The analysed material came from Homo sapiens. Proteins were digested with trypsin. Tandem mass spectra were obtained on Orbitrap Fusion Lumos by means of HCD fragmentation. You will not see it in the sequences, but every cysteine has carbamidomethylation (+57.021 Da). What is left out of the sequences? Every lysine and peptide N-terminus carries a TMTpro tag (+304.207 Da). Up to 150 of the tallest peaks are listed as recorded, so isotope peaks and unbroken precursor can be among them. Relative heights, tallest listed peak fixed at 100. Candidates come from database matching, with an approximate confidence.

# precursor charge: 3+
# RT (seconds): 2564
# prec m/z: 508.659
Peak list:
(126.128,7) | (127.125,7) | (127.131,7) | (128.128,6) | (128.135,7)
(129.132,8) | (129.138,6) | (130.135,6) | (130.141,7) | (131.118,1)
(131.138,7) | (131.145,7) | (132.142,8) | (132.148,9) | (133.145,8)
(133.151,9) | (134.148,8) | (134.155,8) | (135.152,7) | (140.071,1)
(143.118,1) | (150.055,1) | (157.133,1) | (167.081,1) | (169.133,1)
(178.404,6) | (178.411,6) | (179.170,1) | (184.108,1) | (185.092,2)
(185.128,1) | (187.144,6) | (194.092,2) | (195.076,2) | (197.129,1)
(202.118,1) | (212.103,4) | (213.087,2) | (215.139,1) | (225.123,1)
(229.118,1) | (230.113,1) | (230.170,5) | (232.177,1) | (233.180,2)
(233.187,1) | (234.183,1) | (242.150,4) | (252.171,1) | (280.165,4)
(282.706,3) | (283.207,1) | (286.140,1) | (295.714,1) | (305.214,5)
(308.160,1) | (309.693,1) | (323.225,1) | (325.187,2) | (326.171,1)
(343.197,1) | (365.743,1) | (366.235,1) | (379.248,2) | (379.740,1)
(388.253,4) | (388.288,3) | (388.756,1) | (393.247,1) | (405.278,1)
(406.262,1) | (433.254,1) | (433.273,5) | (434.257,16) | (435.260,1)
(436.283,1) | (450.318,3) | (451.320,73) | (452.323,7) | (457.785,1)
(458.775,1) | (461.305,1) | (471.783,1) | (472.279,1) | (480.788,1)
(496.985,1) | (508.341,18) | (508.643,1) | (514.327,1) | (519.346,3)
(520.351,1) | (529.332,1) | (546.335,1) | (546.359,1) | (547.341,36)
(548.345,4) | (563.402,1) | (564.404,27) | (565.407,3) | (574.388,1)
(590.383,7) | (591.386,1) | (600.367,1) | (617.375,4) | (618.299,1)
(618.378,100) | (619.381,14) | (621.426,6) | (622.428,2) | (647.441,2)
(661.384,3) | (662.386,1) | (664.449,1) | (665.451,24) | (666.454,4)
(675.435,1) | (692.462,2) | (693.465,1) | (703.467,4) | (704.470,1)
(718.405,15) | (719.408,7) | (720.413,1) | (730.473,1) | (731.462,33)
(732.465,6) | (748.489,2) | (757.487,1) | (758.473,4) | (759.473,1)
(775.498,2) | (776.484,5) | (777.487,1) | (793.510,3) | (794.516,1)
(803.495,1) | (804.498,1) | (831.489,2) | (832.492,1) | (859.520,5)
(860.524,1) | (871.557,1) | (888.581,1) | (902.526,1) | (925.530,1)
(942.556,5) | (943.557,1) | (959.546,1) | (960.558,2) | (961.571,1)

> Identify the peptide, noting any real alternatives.
#1 ELALQTLK - 0.99

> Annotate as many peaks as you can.
reporter ion 126.128, reporter ion 127.125, reporter ion 127.131, reporter ion 128.128, reporter ion 128.135, reporter ion 129.132, reporter ion 129.138, reporter ion 130.135, reporter ion 130.141, reporter ion 131.138, reporter ion 131.145, reporter ion 132.142, reporter ion 132.148, reporter ion 133.145, reporter ion 133.151, reporter ion 134.148, reporter ion 134.155, reporter ion 135.152, int. LA-CO 157.133, int. LA 185.128, int. TL-CO 187.144, int. TL-H2O 197.129, int. QT-CO 202.118, int. QT-H2O 212.103, int. TL 215.139, int. QT 230.113, int. LQ 242.150, y2 2+ 282.706, y2 2+ iso1 283.207, whole tag 305.214, int. LQT-H2O 325.187, int. LQT 343.197, y4-H2O 2+ 388.253, y4-H2O 2+ iso1 388.756, a1 406.262, b1 434.257, b1 iso1 435.260, y1 451.320, y1 iso1 452.323, a2 519.346, a2 iso1 520.351, b2-H2O 529.332, b2 547.341, b2 iso1 548.345, y2 564.404, y2 iso1 565.407, a3 590.383, a3 iso1 591.386, b3-H2O 600.367, b3 618.378, b3 iso1 619.381, y3-H2O 647.441, y3 665.451, y3 iso1 666.454, a4 703.467, a4 iso1 704.470, b4 731.462, b4 iso1 732.465, y4-H2O 775.498, y4-NH3 776.484, y4-NH3 iso1 777.487, y4 793.510, y4 iso1 794.516, b5 859.520, b5 iso1 860.524, y5-H2O 888.581, b6-H2O 942.556, b6-H2O iso1 943.557